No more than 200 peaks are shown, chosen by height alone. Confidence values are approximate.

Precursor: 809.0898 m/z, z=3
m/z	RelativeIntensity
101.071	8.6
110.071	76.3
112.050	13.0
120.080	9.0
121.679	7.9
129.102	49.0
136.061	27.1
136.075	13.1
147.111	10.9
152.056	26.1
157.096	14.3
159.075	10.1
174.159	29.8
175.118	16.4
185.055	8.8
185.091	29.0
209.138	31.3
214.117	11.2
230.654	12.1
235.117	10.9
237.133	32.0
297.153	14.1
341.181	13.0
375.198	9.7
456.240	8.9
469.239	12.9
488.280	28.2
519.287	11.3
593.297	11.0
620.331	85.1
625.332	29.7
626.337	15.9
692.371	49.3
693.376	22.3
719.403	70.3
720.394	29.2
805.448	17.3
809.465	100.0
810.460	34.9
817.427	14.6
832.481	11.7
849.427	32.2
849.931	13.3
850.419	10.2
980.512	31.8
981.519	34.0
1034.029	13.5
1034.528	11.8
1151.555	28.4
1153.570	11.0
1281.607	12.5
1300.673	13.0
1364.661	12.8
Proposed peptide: VGTTGAIQPHVNVGDM(ox)IVTTGSVR
Confidence: probable
Theoretical neutral mass: 2424.2431 Da
Cleavages seen: 10 of 23
Source protein: Uridine phosphorylase (VC_1034, Q9KT71)
Annotation: [(175.12, "y1"), (519.29, "y5"), (620.33, "y6"), (719.40, "y7"), (832.48, "y8"), (1151.56, "y11"), (1364.66, "y13"), (849.43, "y16++"), (1034.03, "y20++"), (157.10, "b2"), (1300.67, "y13-CH4SO"), (817.43, "y16-CH4SO++"), (341.18, "b4-H2O"), (469.24, "b6-H2O"), (129.10, "a2"), (159.08, "internal GT"), (209.14, "internal HV-CO"), (214.12, "internal VN"), (235.12, "internal PH"), (237.13, "internal HV"), (101.07, "Q immonium"), (110.07, "H immonium"), (849.93, "y16++ iso1"), (1034.53, "y20++ iso1")]

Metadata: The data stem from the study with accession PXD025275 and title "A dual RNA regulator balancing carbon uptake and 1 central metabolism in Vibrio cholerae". The analysed material came from Vibrio cholerae O1 biovar El Tor str. N16961. For digestion, trypsin was used. The mass spectrometer used was Q Exactive Plus, with HCD as the fragmentation method.